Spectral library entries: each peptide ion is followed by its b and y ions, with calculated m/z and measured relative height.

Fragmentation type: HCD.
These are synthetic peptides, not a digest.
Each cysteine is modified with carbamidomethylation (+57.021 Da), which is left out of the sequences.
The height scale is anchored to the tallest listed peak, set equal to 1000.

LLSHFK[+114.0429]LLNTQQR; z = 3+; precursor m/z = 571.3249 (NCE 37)
```text
  Masse 175.119, Int. 390 <y1+>
  Masse 227.175, Int. 170 <b2+>
  Masse 303.178, Int. 100 <y2+>
  Masse 431.236, Int. 210 <y3+>
  Masse 451.266, Int. 70 <b4+>
  Masse 532.284, Int. 480 <y4+>
  Masse 598.335, Int. 100 <b5+>
  Masse 631.354, Int. 50 <y9++>
  Masse 641.369, Int. 60 <b10++>
  Masse 646.327, Int. 1000 <y5+>
  Masse 699.884, Int. 60 <y10++>
  Masse 759.411, Int. 520 <y6+>
  Masse 840.473, Int. 240 <b6+>
  Masse 872.495, Int. 320 <y7+>
  Masse 953.557, Int. 130 <b7+>
  Masse 1114.633, Int. 130 <y8+>
  Masse 1261.701, Int. 240 <y9+>
```

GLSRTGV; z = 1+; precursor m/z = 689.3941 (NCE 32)
```text
  Masse 171.113, Int. 182 <b2+>
  Masse 175.108, Int. 45 <y2+>
  Masse 258.145, Int. 182 <b3+>
  Masse 276.155, Int. 227 <y3+>
  Masse 414.246, Int. 1000 <b4+>
  Masse 432.257, Int. 182 <y4+>
  Masse 515.294, Int. 205 <b5+>
  Masse 572.315, Int. 136 <b6+>
```

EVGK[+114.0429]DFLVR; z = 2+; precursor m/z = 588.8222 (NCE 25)
```text
  Masse 175.119, Int. 360 <y1+>
  Masse 229.118, Int. 190 <b2+>
  Masse 274.187, Int. 270 <y2+>
  Masse 387.271, Int. 200 <y3+>
  Masse 446.256, Int. 180 <y6++>
  Masse 474.767, Int. 970 <y7++>
  Masse 501.766, Int. 20 <b8++>
  Masse 524.301, Int. 190 <y8++>
  Masse 528.278, Int. 50 <b4+>
  Masse 534.340, Int. 270 <y4+>
  Masse 643.305, Int. 40 <b5+>
  Masse 649.367, Int. 770 <y5+>
  Masse 891.505, Int. 110 <y6+>
  Masse 903.457, Int. 20 <b7+>
  Masse 948.526, Int. 1000 <y7+>
  Masse 1002.525, Int. 70 <b8+>
```

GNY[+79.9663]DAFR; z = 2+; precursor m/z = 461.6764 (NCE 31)
```text
  Masse 172.072, Int. 340 <b2+>
  Masse 175.119, Int. 650 <y1+>
  Masse 322.187, Int. 620 <y2+>
  Masse 393.224, Int. 1000 <y3+>
  Masse 415.101, Int. 130 <b3+>
  Masse 433.166, Int. 70 <y6++>
  Masse 508.251, Int. 730 <y4+>
  Masse 530.128, Int. 30 <b4+>
  Masse 751.281, Int. 990 <y5+>
```

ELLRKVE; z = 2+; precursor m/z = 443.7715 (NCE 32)
```text
  Masse 148.060, Int. 490 <y1+>
  Masse 243.134, Int. 120 <b2+>
  Masse 247.129, Int. 150 <y2+>
  Masse 266.166, Int. 20 <y4++>
  Masse 320.711, Int. 30 <b5++>
  Masse 322.708, Int. 70 <y5++>
  Masse 370.245, Int. 410 <b6++>
  Masse 375.224, Int. 90 <y3+>
  Masse 379.250, Int. 330 <y6++>
  Masse 512.319, Int. 110 <b4+>
  Masse 531.325, Int. 240 <y4+>
  Masse 640.414, Int. 520 <b5+>
  Masse 644.409, Int. 1000 <y5+>
  Masse 739.482, Int. 150 <b6+>
  Masse 757.493, Int. 220 <y6+>
```

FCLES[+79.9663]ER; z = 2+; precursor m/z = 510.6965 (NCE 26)
```text
  Masse 175.119, Int. 260 <y1+>
  Masse 304.162, Int. 130 <y2+>
  Masse 308.106, Int. 1000 <b2+>
  Masse 357.147, Int. 30 <y5++>
  Masse 421.190, Int. 100 <b3+>
  Masse 437.162, Int. 310 <y6++>
  Masse 471.160, Int. 110 <y3+>
  Masse 550.233, Int. 30 <b4+>
  Masse 600.203, Int. 140 <y4+>
  Masse 713.287, Int. 850 <y5+>
  Masse 873.317, Int. 190 <y6+>
```

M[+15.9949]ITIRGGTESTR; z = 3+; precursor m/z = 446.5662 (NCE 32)
```text
  Masse 175.119, Int. 80 <y1+>
  Masse 261.127, Int. 30 <b2+>
  Masse 276.167, Int. 20 <y2+>
  Masse 363.199, Int. 120 <y3+>
  Masse 432.220, Int. 60 <y8++>
  Masse 488.762, Int. 170 <y9++>
  Masse 492.241, Int. 50 <y4+>
  Masse 539.286, Int. 1000 <y10++>
  Masse 593.289, Int. 20 <y5+>
  Masse 595.828, Int. 210 <y11++>
  Masse 650.310, Int. 10 <y6+>
  Masse 707.332, Int. 80 <y7+>
```

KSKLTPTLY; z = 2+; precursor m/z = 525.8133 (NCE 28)
```text
  Masse 182.081, Int. 610 <y1+>
  Masse 216.134, Int. 40 <b2+>
  Masse 295.165, Int. 390 <y2+>
  Masse 328.211, Int. 30 <b6++>
  Masse 344.229, Int. 50 <b3+>
  Masse 378.734, Int. 170 <b7++>
  Masse 396.213, Int. 10 <y3+>
  Masse 418.250, Int. 30 <y7++>
  Masse 435.276, Int. 1000 <b8++>
  Masse 457.313, Int. 100 <b4+>
  Masse 493.266, Int. 310 <y4+>
  Masse 558.361, Int. 300 <b5+>
  Masse 594.313, Int. 100 <y5+>
  Masse 655.414, Int. 50 <b6+>
  Masse 756.461, Int. 460 <b7+>
  Masse 835.492, Int. 50 <y7+>
  Masse 869.545, Int. 650 <b8+>
  Masse 922.524, Int. 230 <y8+>
```

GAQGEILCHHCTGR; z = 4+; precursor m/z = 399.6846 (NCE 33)
```text
  Masse 129.066, Int. 340 <b2+>
  Masse 175.119, Int. 280 <y1+>
  Masse 232.140, Int. 80 <y2+>
  Masse 257.124, Int. 30 <b3+>
  Masse 309.794, Int. 30 <y7+++>
  Masse 314.146, Int. 20 <b4+>
  Masse 315.642, Int. 380 <y5++>
  Masse 333.188, Int. 170 <y3+>
  Masse 347.489, Int. 90 <y8+++>
  Masse 384.172, Int. 700 <y6++>
  Masse 428.198, Int. 10 <y10+++>
  Masse 443.188, Int. 20 <b5+>
  Masse 464.187, Int. 820 <y7++>
  Masse 493.219, Int. 660 <y4+>
  Masse 520.729, Int. 810 <y8++>
  Masse 577.271, Int. 280 <y9++>
  Masse 630.278, Int. 1000 <y5+>
  Masse 632.271, Int. 80 <b11++>
  Masse 641.793, Int. 40 <y10++>
  Masse 670.303, Int. 50 <y11++>
  Masse 767.337, Int. 310 <y6+>
  Masse 927.367, Int. 120 <y7+>
  Masse 1040.451, Int. 20 <y8+>
```

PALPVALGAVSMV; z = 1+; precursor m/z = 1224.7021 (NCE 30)
```text
  Masse 169.097, Int. 280 <b2+>
  Masse 282.181, Int. 520 <b3+>
  Masse 379.234, Int. 160 <b4+>
  Masse 478.302, Int. 380 <b5+>
  Masse 549.340, Int. 1000 <b6+>
  Masse 662.424, Int. 550 <b7+>
  Masse 719.445, Int. 350 <b8+>
  Masse 747.407, Int. 120 <y8+>
  Masse 790.482, Int. 700 <b9+>
  Masse 889.551, Int. 260 <b10+>
  Masse 943.528, Int. 180 <y10+>
  Masse 976.583, Int. 150 <b11+>
```

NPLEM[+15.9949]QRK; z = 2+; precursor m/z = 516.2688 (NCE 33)
```text
  Masse 147.113, Int. 129 <y1+>
  Masse 212.103, Int. 97 <b2+>
  Masse 325.187, Int. 129 <b3+>
  Masse 410.721, Int. 183 <y6++>
  Masse 431.272, Int. 54 <y3+>
  Masse 443.216, Int. 32 <b7++>
  Masse 454.230, Int. 43 <b4+>
  Masse 459.247, Int. 1000 <y7++>
  Masse 578.308, Int. 140 <y4+>
  Masse 707.350, Int. 323 <y5+>
  Masse 820.435, Int. 172 <y6+>
  Masse 917.487, Int. 32 <y7+>
```

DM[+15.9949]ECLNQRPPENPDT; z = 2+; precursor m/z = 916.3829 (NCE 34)
```text
  Masse 120.066, Int. 20 <y1+>
  Masse 235.092, Int. 110 <y2+>
  Masse 263.070, Int. 700 <b2+>
  Masse 332.145, Int. 1000 <y3+>
  Masse 392.112, Int. 410 <b3+>
  Masse 446.188, Int. 140 <y4+>
  Masse 532.218, Int. 20 <b8++>
  Masse 552.143, Int. 180 <b4+>
  Masse 575.231, Int. 10 <y5+>
  Masse 580.745, Int. 20 <b9++>
  Masse 665.227, Int. 50 <b5+>
  Masse 750.814, Int. 20 <b12++>
  Masse 769.336, Int. 930 <y7+>
  Masse 779.270, Int. 30 <b6+>
  Masse 907.328, Int. 20 <b7+>
  Masse 925.437, Int. 260 <y8+>
  Masse 1053.496, Int. 130 <y9+>
  Masse 1063.430, Int. 260 <b8+>
  Masse 1167.539, Int. 240 <y10+>
  Masse 1280.623, Int. 90 <y11+>
  Masse 1386.578, Int. 40 <b11+>
  Masse 1440.654, Int. 30 <y12+>
  Masse 1500.621, Int. 30 <b12+>
```